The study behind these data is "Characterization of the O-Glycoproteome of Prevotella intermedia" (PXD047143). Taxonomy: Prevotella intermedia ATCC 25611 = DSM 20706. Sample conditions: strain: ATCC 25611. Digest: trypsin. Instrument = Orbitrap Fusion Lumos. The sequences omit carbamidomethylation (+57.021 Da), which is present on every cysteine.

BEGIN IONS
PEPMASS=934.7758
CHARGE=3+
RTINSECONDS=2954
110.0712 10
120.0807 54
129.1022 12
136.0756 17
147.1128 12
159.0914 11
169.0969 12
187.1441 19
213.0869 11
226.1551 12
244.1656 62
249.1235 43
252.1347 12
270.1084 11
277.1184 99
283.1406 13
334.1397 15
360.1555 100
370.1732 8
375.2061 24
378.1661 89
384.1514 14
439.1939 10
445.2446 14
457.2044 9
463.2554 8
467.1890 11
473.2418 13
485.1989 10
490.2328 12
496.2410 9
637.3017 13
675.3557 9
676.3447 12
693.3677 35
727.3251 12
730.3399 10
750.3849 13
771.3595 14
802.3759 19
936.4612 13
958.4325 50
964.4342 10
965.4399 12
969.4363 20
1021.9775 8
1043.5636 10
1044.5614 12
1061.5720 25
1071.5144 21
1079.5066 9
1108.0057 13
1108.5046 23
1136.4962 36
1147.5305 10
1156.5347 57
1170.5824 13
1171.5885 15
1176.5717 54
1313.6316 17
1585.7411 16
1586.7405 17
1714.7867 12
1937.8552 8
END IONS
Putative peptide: FETLPGDNTLEGSQHPE(me)WLFDMPK (prob. 0.90)
Mods: methylation on E17
Chemical formula: C127H184N30O40S
Monoisotopic mass: 2801.3007 Da
Precursor mass error: +1.7 ppm
Neutral mass: 2801.306 Da
Assigned peaks: 360.16 [b3-H2O], 277.12 [b2], 378.17 [b3], 244.17 [y2], 1156.53 [y20++], 120.08 [imm. F], 1176.57 [y9], 249.12 [a2], 375.21 [y3], 1108.50 [y19++ isotope], 802.38 [internal PE(me)WLFD], 1586.74 [y13 isotope], 1313.63 [y10], 1585.74 [y13], 384.15 [internal PGDN], 473.24 [b4-H2O], 750.38 [y6], 1108.01 [y19++], 637.30 [y5], 936.46 [y7], 1714.79 [y14], 129.10 [y1-H2O], 226.16 [y2-H2O], 147.11 [y1], 490.23 [y4], 270.11 [internal PGD], 159.09 [imm. W], 110.07 [imm. H], 485.20 [internal PGDNT], 1147.53 [y20-H2O++], 1021.98 [y17++]